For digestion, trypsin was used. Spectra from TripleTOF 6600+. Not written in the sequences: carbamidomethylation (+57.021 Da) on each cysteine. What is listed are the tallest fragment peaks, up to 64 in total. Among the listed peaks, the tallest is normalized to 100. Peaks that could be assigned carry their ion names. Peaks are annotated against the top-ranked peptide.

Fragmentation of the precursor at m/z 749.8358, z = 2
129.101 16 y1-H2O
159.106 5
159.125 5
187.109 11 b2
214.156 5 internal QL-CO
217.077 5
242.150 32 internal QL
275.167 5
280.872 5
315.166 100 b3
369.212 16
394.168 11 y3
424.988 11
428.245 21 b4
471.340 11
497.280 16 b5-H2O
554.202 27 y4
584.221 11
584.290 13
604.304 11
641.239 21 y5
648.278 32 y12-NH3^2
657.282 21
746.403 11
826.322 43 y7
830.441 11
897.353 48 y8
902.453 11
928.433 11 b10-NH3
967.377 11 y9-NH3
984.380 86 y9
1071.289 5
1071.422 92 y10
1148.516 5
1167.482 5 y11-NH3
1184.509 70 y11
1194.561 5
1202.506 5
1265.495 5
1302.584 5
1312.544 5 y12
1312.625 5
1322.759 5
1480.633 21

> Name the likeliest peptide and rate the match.
SVQLSSANASCCSK
Chance of being right: 0.99
Close rivals: none found

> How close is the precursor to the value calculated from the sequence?
Using the theoretical m/z of 749.8349, one obtains an error of +1.2 ppm.

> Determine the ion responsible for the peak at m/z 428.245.
It is b4 at m/z 428.245: the first 4 residues (SVQL), charge 1+.